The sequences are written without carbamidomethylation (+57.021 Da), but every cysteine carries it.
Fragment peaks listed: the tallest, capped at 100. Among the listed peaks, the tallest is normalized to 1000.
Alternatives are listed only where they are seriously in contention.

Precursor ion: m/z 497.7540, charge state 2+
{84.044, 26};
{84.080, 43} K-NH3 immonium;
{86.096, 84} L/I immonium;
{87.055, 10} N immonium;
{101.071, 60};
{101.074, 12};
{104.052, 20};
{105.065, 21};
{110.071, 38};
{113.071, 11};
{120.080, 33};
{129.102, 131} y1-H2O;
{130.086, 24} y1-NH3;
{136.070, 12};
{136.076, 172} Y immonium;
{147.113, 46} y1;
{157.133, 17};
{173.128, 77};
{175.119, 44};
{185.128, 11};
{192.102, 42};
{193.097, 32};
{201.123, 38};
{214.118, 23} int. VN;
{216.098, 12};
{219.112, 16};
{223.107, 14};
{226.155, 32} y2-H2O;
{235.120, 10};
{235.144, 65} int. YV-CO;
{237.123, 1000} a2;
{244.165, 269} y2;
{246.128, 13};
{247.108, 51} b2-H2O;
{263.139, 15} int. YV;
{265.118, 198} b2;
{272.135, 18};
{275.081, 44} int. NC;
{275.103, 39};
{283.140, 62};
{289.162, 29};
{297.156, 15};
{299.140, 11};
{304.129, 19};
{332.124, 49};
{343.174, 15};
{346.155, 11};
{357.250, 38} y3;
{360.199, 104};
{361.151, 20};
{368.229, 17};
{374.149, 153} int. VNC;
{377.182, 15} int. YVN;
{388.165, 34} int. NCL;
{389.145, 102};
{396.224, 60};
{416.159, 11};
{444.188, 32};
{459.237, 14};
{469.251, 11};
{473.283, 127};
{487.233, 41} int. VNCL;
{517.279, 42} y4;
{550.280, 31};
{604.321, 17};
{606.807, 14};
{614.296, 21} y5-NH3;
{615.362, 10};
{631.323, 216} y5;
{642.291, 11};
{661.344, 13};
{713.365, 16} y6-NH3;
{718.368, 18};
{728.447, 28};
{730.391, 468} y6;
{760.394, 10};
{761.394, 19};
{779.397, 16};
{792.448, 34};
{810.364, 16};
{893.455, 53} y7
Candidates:
  TYVNCLPK	99%
Calculated mass: 993.4954 Da
Precursor error: -1.9 ppm
Explained intensity: 68%
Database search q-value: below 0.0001
Residues the ladder does not order: none

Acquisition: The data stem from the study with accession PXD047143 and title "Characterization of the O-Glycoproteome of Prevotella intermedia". The sample was taken from Prevotella intermedia ATCC 25611 = DSM 20706. The sample: strain: ATCC 25611. The protein sample was treated with trypsin for digestion. The instrument was Orbitrap Fusion Lumos.